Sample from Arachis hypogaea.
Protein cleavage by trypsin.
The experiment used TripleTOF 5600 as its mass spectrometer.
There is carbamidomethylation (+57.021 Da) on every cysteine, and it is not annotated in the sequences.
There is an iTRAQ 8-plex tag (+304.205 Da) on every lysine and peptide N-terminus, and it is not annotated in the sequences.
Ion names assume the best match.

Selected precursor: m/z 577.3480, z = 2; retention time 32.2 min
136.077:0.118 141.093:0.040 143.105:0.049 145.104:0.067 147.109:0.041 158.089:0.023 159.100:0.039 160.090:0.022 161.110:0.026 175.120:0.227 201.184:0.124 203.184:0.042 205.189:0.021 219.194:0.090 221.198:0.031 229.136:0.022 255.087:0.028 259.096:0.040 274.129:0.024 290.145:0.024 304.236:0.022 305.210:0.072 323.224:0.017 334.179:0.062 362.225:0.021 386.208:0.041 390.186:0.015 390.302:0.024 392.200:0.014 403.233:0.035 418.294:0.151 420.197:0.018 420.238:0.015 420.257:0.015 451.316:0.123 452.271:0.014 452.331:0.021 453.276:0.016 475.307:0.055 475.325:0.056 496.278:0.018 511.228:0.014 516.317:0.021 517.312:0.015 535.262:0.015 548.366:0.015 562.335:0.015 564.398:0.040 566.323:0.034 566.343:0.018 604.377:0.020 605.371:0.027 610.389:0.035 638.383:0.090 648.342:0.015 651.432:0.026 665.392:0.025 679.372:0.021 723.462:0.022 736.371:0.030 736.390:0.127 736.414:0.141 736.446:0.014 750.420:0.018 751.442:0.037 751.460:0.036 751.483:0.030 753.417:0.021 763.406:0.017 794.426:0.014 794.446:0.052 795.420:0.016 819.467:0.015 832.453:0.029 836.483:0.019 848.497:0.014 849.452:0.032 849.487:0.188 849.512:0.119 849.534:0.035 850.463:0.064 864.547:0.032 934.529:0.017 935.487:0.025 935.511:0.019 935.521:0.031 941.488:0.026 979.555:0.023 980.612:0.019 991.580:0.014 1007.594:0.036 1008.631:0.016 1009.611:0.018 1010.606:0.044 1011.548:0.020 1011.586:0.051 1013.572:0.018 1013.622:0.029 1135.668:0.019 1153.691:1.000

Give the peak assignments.
175.120 y1 +R; 290.145 y2 +D; 403.233 y3 +L; 516.317 y4 +L; 679.372 y5 +Y; 736.390 y6 +G; 418.294 b1 +I; 475.325 b2 +G; 638.383 b3 +Y; 751.460 b4 +L; 864.547 b5 +L; 386.208 y3-17; 390.302 a1; 610.389 a3; 1153.691 precursor; 136.077 Imm-Y; 305.210 intact tag

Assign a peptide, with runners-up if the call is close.
IGYLLDR, 98%

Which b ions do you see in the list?
b1, b2, b3, b4 and b5.